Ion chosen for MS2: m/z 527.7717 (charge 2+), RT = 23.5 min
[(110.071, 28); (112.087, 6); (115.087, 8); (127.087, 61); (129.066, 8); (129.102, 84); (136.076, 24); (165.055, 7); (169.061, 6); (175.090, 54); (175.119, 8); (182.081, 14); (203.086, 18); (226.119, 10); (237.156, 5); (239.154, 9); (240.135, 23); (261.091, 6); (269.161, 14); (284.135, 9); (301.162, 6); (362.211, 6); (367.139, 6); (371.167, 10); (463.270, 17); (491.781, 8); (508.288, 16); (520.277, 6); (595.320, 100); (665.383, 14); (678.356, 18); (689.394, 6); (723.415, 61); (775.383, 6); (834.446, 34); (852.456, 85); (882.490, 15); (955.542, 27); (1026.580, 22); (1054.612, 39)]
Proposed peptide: AMEKSGRIY (near certain, 99%)
Mods: none
Chemical formula: C45H75N13O14S
Monoisotopic mass: 1053.5277 Da
Bonds covered: 5 of 8
Taxon: Homo sapiens
Fragment matches:
imm R-17 112.087
imm Y 136.076
a2 175.090
y1 182.081
b2 203.086
ME internal 261.091
SGR internal 301.162
y6^2 362.211
y4 508.288
y5 595.320
y6 723.415
y7-18 834.446
y7 852.456

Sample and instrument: The biological source of the sample is Homo sapiens. Sample details: material: lung tumor tissue; clinical group: non-small cell lung carcinoma; extract: MHC class I immunoprecipitation (W6/32), eluted peptides. Proteolytic digestion was not part of the sample preparation. Acquisition was done on orbitrap.